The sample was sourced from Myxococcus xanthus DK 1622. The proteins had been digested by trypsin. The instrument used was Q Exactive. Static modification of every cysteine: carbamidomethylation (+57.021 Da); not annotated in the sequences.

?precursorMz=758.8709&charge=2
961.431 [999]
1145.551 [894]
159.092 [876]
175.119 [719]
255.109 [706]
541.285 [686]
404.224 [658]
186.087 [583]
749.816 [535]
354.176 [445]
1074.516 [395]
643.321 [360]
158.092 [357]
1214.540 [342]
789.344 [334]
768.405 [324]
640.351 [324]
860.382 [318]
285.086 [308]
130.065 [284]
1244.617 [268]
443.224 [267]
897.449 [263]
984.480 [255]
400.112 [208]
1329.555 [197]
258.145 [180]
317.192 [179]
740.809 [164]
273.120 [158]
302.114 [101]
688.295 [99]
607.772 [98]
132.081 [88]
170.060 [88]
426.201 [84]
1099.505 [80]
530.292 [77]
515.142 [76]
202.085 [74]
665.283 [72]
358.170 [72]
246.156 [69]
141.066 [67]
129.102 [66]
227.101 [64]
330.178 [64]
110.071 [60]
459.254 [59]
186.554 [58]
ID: NASVAITATSSSHDR (99%)
Chemical formula: C60H101N21O25 | Calculated monoisotopic mass: 1515.7277 Da | Mass error: -0.3 ppm | Matched intensity: 49% | Bond coverage: 9 of 14 | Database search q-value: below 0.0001 | Organism: Myxococcus xanthus | Neutral mass: 1515.727 Da
Identified fragments: H immonium = 110.071, a2 = 158.092, y1 = 175.119, b2 = 186.087, b3-H2O = 255.109, ASV internal = 258.145, b3 = 273.120, b4-H2O = 354.176, b5-NH3 = 426.201, b5 = 443.224, y6 = 688.295, y7 = 789.344, y8 = 860.382, y9 = 961.431, y10 = 1074.516, y11 = 1145.551, y12 = 1244.617